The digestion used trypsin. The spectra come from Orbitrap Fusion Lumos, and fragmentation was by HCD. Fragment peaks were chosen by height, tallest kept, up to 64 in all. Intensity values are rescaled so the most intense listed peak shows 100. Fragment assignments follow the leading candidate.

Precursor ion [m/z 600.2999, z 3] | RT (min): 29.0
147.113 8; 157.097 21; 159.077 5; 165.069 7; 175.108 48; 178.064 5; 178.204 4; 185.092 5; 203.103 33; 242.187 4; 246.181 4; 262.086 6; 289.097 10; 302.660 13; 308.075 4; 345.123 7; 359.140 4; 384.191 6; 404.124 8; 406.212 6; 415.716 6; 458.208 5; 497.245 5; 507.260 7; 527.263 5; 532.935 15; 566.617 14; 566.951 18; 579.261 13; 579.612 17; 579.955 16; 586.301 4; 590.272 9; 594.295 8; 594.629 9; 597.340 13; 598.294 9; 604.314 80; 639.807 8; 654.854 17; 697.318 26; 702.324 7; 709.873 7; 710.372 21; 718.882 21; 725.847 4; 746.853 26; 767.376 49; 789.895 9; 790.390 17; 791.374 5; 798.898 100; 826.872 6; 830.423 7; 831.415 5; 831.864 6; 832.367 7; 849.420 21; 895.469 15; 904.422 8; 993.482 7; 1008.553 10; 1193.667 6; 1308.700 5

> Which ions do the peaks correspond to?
{"y1": 147.113, "y2": 246.181, "y3": 406.212, "y4": 507.260, "y5": 604.314, "y5²⁺": 302.660, "y6": 767.376, "y6²⁺": 384.191, "y7": 895.469, "y8": 1008.553, "y10": 1193.667, "y10²⁺": 597.340, "y11": 1308.700, "y11²⁺": 654.854, "y12²⁺": 718.882, "y13²⁺": 798.898, "y13³⁺": 532.935, "y14²⁺": 849.420, "y14³⁺": 566.617, "b2": 203.103, "b8": 904.422, "b10²⁺": 598.294, "y5-H2O": 586.301, "y12-H2O²⁺": 709.873, "y12-NH3²⁺": 710.372, "y13-H2O²⁺": 789.895, "y13-NH3²⁺": 790.390, "b2-H2O": 185.092, "b3-H2O": 345.123, "a2": 175.108, "precursor-H2O³⁺": 594.295, "precursor-NH3³⁺": 594.629, "int KL": 242.187, "int TC[Carbamidomethyl]": 262.086, "int C[Carbamidomethyl]Q": 289.097, "int PTC[Carbamidomethyl]": 359.140, "int C[Carbamidomethyl]QD": 404.124, "int PTC[Carbamidomethyl]V": 458.208, "y14³⁺ iso1": 566.951}

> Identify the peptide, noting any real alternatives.
TTC[Carbamidomethyl]QDGKLKYPTC[Carbamidomethyl]VK
Probability correct: 99%